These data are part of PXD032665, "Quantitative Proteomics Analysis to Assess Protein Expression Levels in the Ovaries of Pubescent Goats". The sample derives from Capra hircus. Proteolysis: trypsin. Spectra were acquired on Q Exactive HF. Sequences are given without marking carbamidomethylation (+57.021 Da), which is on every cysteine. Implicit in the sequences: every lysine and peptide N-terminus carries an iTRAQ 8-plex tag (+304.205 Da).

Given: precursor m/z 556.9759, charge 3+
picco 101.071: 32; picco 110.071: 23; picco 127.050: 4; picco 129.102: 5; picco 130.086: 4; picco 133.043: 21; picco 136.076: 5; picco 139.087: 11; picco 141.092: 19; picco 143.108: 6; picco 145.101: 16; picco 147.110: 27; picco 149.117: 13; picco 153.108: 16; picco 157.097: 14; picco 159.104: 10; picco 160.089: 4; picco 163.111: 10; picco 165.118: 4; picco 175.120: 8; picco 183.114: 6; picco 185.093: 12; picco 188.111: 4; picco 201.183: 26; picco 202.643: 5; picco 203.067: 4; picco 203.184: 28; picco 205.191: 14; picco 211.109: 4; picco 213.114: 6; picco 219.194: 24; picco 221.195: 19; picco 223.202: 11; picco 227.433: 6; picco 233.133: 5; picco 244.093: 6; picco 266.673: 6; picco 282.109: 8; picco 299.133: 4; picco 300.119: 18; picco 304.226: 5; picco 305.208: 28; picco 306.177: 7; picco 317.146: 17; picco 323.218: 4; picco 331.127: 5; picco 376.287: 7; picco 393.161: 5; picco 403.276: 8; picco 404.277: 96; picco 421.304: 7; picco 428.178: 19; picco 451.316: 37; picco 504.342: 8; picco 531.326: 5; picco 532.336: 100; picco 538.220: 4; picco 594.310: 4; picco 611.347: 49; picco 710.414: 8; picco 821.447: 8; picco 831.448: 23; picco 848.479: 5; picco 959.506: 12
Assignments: 451.316 is y1 +K; 611.347 is y2 +C; 306.177 is y2^2+; 710.414 is y3 +V; 404.277 is b1 +V; 532.336 is b2 +Q; 831.448 is b5 +PSD; 959.506 is b6 +Q; 821.447 is y4-NH3; 376.287 is a1; 504.342 is a2; 282.109 is int PSD-H2O; 300.119 is int PSD; 428.178 is int QPSD; 101.071 is imm Q; 133.043 is imm C(cam)
What it could be:
1. VQPSDQVCK (99%)
Share of listed intensity explained: 48%
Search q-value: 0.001
Observed mass: 1667.906 Da
Residues the ladder does not order: P3-D5